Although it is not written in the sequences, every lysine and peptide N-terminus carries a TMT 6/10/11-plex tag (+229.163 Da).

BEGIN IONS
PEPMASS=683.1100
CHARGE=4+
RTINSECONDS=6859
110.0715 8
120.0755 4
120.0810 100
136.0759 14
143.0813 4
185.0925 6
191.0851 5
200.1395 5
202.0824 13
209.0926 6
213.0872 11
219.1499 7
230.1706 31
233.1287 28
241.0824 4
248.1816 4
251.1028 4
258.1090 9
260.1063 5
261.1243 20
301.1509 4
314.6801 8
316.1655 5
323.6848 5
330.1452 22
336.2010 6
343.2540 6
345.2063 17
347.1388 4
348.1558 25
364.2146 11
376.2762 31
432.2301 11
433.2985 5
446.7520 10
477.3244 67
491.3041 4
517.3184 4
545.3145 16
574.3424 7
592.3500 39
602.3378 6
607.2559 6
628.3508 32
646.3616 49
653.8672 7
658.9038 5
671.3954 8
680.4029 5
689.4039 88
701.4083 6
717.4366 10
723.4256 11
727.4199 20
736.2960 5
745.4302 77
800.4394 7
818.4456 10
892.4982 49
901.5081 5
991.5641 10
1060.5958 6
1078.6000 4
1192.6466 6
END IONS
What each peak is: y1 376.2762; y2 477.3244; y3 592.3500; y4 689.4039; y4++ 345.2063; y5 818.4456; b2 432.2301; b3 545.3145; b4 646.3616; b5 745.4302; b6 892.4982; b7 991.5641; b8 1078.6000; b9 1192.6466; y3-H2O 574.3424; y4-H2O 671.3954; y4-H2O++ 336.2010; y5-H2O 800.4394; b4-H2O 628.3508; b5-H2O 727.4199; b8-H2O 1060.5958; a3 517.3184; a5 717.4366; internal PD-CO 185.0925; internal SN 202.0824; internal PD 213.0872; internal PY-CO 233.1287; internal YS 251.1028; internal QE 258.1090; internal MQ 260.1063; internal PY 261.1243; internal VSN 301.1509; internal PYS-H2O 330.1452; internal SMQ 347.1388; internal PYS 348.1558; internal PYSMQ 607.2559; internal PYSMQE 736.2960; immonium F 120.0810; immonium Y 136.0759; intact tag 230.1706
Call: DSITVFVSNLPYSMQEPDTK
Conf.: 0.99
Modified residues: only the fixed ones
Chemical formula: C116[13C]8H195N25[15N]2O39S
Mass error: +2.7 ppm
Bonds covered: 13 of 19
Protein: Spliceosome associated factor 3, U4/U6 recycling protein (SART3, Q15020)
Neutral mass: 2728.411 Da

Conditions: The sample derives from Homo sapiens. Proteins were digested with trypsin. Acquired on LTQ Orbitrap with HCD.